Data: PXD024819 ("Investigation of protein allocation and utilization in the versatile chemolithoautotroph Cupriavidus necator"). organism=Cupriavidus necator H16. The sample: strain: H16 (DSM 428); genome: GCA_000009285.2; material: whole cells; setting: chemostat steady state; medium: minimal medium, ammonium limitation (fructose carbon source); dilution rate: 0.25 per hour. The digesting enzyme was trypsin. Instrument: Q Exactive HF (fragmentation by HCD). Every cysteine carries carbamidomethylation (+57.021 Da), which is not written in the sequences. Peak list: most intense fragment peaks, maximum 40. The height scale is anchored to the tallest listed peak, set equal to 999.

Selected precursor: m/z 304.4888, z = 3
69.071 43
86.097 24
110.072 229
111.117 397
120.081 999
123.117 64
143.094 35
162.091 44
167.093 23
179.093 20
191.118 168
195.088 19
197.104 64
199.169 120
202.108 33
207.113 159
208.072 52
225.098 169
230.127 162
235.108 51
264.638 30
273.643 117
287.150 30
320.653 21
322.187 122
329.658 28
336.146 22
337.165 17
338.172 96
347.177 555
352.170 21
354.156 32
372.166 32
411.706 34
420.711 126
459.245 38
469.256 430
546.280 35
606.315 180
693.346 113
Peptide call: AFSHFRF, 99%
Mods: none | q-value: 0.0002 | Source protein: Small ribosomal subunit protein uS7 (rpsG, Q0K610) | Location: 150-156 | Taxon: Cupriavidus necator
Fragment ions: immonium H 110.07, immonium F 120.08, a2 191.12, internal SH-CO 197.10, internal FS-CO 207.11, internal SH 225.10, internal FS 235.11, y2 322.19, y5-H2O 2+ 338.17, y5 2+ 347.18, internal FSH-H2O 354.16, internal FSH 372.17, y6-H2O 2+ 411.71, y6 2+ 420.71, y3 469.26, y4 606.32, y5 693.35